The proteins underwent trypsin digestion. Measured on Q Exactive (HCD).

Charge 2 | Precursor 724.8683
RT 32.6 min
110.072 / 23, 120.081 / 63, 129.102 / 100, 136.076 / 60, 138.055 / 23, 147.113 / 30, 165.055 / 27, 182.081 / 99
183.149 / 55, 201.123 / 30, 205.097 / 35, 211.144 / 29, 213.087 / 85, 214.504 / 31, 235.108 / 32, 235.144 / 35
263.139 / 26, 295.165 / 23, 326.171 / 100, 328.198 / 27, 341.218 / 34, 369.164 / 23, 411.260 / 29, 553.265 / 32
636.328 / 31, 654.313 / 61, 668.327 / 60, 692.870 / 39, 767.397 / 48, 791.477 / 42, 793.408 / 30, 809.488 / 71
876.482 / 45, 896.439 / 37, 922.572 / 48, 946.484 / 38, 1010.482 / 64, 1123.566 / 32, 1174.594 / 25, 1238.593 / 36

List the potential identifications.
1. LPDLNELTSM[Oxidation]TAK - 99%

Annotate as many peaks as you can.
b3 = 326.17; y1-H2O = 129.10; y9 = 1010.48; y6 = 654.31; y12 2+ = 668.33; a2 = 183.15; y7 = 767.40; precursor-CH4SO 2+ = 692.87; y9-CH4SO = 946.48; y8 = 896.44; y11 = 1238.59; y10 = 1123.57; y5 = 553.27; y12-CH4SO 2+ = 636.33; y1 = 147.11; y2-NH3 = 201.12; b2 = 211.14; y11-CH4SO = 1174.59

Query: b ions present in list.
b2 and b3.

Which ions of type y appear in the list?
y1, y5, y6, y7, y8, y9, y10, y11 and y12.